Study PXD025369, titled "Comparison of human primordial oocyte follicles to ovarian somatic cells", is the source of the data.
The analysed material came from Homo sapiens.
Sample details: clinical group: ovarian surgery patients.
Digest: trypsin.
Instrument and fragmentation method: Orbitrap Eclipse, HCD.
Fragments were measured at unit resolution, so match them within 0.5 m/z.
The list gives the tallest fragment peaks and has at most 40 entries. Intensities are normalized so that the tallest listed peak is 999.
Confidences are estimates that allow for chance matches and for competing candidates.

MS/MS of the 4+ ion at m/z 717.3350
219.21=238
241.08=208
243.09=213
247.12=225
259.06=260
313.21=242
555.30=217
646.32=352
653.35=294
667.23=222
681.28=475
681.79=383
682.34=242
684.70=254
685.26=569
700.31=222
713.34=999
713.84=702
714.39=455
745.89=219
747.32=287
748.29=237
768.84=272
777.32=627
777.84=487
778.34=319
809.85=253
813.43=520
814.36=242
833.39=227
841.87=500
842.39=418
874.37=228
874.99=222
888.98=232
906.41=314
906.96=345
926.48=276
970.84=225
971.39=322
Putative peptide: IAQLEEELEEEQGNM[+15.9949]EAM[+15.9949]SDRVRK, 0.90
Elemental formula: C115H192N34O47S2 | Precursor mass error: -0.4 ppm | Matched intensity: 23% | Cleavages seen: 7 of 23 | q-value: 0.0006 | Organism: Homo sapiens | Order taken from the database: I1-Q3, L4-E5, Q12-K24
Peaks accounted for: b3 at 313.21, b5 at 555.30, y13^2 at 777.32, b7 at 813.43, b7 M+1 at 814.36, y14^2 at 841.87, y15^2 at 906.41, b8 at 926.48, y16^2 at 970.84